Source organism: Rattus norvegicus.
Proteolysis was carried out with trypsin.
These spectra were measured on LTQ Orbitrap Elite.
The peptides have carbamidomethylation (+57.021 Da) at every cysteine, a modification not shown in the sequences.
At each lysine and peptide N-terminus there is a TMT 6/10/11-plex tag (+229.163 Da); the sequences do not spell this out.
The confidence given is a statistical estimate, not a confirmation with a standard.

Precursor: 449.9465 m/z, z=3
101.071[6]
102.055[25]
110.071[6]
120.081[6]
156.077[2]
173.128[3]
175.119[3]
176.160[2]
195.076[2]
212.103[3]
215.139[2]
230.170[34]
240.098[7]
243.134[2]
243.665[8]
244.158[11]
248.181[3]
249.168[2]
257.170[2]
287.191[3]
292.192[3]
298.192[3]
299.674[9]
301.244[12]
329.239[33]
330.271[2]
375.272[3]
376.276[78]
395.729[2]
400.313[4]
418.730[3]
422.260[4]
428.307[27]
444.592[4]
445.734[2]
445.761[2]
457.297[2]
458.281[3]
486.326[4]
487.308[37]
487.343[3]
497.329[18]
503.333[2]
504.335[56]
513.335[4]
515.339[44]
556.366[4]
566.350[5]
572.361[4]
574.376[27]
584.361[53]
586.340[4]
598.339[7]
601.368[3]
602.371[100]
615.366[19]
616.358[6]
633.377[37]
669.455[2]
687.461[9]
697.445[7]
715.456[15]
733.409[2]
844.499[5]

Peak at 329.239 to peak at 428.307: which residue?
Delta = 99.068; match: valine (V) (residue mass 99.068).

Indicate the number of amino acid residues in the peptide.
8 residues in total.

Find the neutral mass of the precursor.
The neutral mass is 1346.818 Da, from (m/z − 1.00728) × 3.

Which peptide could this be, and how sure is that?
VVSSIEQK 0.99

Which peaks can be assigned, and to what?
602.371 b4
376.276 y1
504.335 y2
584.361 b4-18
515.339 b3
487.308 y2-17
633.377 y3
230.170 intact tag
329.239 b1
574.376 a4
428.307 b2
102.055 imm E
615.366 y3-18
497.329 b3-18
715.456 b5
301.244 a1
244.158 y2-17^2+
687.461 a5
697.445 b5-18
101.071 imm Q
844.499 b6
486.326 y2-18
400.313 a2
487.343 a3
215.139 internal IE-28
243.134 internal IE

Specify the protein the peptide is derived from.
14-3-3 protein zeta/delta (Ywhaz, P63102), residues 61 to 68.